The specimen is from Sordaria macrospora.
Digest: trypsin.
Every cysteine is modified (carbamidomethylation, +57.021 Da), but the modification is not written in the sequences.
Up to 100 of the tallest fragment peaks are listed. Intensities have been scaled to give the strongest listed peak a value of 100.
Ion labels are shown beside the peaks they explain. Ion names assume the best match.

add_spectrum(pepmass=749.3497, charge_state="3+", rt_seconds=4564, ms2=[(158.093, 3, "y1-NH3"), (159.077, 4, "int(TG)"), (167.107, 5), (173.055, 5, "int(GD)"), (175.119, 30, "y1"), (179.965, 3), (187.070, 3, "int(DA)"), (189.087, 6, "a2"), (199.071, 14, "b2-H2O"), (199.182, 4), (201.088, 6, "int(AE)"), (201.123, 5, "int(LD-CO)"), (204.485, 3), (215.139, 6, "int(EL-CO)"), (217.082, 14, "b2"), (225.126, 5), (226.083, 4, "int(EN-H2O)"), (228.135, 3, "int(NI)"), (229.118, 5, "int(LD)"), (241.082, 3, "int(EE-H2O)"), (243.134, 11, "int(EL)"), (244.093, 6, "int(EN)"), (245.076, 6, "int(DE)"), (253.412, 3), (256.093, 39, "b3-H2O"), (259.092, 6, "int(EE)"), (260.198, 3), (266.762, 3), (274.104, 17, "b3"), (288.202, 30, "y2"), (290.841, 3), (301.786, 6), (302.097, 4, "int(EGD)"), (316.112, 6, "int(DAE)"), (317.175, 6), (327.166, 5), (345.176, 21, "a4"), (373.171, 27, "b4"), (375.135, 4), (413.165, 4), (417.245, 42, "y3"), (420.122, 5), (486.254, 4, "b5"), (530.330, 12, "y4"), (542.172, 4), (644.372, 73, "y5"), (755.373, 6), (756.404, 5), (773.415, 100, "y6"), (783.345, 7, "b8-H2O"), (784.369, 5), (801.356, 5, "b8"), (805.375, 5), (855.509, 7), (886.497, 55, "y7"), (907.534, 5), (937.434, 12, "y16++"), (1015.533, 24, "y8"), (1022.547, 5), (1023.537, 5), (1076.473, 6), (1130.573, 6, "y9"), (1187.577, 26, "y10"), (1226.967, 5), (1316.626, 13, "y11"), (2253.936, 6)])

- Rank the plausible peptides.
  - DTGVLDAEEEGDELENIELR 0.99

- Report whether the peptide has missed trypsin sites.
  No missed cleavages.

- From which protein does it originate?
  SART-1 protein (SMACR_06216, A0A8S8ZSS8), residues 169 to 188.

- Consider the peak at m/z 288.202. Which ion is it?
  m/z 288.202, ion y2, the last 2 residues (LR), charge 1+.

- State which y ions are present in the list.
  y1, y2, y3, y4, y5, y6, y7, y8, y9, y10, y11 and y16.